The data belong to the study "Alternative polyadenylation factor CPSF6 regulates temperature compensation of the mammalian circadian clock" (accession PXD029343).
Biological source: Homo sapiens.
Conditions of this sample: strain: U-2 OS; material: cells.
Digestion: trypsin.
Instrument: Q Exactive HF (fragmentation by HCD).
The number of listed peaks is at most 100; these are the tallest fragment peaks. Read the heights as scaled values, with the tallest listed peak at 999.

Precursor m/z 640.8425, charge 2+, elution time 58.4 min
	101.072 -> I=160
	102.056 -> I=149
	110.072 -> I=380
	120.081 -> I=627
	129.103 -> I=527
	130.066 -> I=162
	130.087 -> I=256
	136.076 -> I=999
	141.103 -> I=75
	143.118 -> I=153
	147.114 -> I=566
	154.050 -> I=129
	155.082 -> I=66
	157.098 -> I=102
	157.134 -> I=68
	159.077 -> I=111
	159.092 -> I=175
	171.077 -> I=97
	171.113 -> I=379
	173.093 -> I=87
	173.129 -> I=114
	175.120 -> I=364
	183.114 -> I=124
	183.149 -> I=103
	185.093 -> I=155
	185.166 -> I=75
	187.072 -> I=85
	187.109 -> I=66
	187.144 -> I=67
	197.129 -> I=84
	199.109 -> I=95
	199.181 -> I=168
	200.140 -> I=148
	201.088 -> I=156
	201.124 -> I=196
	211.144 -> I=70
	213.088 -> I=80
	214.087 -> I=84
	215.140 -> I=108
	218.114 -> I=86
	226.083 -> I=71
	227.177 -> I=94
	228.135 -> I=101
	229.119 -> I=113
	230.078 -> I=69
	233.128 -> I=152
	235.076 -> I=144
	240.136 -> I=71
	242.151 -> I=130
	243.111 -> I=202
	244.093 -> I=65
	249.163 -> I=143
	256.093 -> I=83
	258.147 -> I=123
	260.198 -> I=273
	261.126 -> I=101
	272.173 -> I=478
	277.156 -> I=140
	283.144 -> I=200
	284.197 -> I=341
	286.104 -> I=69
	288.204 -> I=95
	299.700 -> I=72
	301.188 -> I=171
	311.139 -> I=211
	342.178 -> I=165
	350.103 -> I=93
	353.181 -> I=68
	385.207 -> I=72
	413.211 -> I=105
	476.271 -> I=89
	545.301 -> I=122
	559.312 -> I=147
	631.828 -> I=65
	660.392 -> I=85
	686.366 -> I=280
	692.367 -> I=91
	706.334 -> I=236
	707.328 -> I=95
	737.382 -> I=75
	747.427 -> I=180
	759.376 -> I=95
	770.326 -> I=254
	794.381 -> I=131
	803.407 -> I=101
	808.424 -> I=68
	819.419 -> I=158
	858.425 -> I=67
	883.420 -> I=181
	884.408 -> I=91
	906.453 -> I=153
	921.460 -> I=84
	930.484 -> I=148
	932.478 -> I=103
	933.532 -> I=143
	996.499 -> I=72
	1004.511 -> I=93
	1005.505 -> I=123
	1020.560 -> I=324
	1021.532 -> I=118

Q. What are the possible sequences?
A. YPSSVSAITDIK
Estimated confidence: firm, 99%
Not ruled out: none close

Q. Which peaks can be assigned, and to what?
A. 129.103: y1-H2O | 130.087: y1-NH3 | 136.076: Imm-Y | 147.114: y1 | 233.128: a2 | 240.136: internal-VSA-H2O | 243.111: b2-H2O | 258.147: internal-VSA | 260.198: y2 | 261.126: b2 | 476.271: y4 | 559.312: y11^2 | 631.828: prec-H2O^2 | 660.392: y6 | 747.427: y7 | 906.453: b9 | 933.532: y9 | 1020.560: y10